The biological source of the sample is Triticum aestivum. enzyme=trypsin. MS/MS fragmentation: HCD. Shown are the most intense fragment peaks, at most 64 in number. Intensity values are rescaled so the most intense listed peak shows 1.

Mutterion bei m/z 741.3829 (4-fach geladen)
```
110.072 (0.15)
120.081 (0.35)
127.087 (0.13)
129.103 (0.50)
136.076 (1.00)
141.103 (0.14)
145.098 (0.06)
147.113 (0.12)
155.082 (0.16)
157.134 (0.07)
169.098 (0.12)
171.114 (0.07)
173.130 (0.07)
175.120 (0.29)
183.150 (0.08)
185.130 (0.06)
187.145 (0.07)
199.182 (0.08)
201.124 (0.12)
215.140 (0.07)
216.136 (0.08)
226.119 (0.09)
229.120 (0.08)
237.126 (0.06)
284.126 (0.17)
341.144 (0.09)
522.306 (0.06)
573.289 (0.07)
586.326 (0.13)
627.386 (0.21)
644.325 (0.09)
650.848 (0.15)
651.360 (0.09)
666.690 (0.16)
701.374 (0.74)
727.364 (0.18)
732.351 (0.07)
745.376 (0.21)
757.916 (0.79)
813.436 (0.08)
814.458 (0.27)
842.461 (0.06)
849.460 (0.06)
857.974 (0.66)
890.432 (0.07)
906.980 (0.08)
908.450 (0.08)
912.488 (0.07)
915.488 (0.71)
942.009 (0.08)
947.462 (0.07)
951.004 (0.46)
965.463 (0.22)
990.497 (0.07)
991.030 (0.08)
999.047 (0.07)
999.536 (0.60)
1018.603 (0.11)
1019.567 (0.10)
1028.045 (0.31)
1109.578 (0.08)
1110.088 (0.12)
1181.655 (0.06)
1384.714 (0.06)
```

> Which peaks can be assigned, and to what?
175.12 y1+ +R | 586.33 y9++ | 650.85 y10++ +E | 701.37 y11++ +T | 757.92 y12++ +I | 814.46 y13++ +L | 857.97 y14++ +S | 915.49 y15++ +D | 951.00 y16++ +A | 999.54 y17++ +P | 666.69 y17+++ | 1028.05 y18++ +G | 1109.58 y19++ +Y | 216.14 b2+ +SK | 573.29 b5+ +LDE | 644.33 b6+ +A | 745.38 b7+ +T | 965.46 b9+ +YG | 912.49 y7-NH3+ | 1384.71 y11-NH3+ | 849.46 y14-NH3++ | 906.98 y15-NH3++ | 942.01 y16-H2O++ | 727.36 b7-H2O+ | 890.43 b8-H2O+ | 127.09 int(GP-CO) | 141.10 int(PA-CO) | 155.08 int(GP) | 169.10 int(PA) | 173.13 int(SL-CO) | 187.15 int(IT-CO) | 201.12 int(SL) | 215.14 int(IT) | 226.12 int(GPA) | 229.12 int(LD) | 284.13 int(PAD) | 341.14 int(GPAD) | 136.08 immonium Y | 1110.09 y19++ iso1

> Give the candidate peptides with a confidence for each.
  SKLDEATYGPADSLITEELVEEQIRR, 98%

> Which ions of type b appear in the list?
b2, b5, b6, b7 and b9.

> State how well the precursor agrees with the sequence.
The error is +3.2 ppm, given a calculated m/z of 741.3806.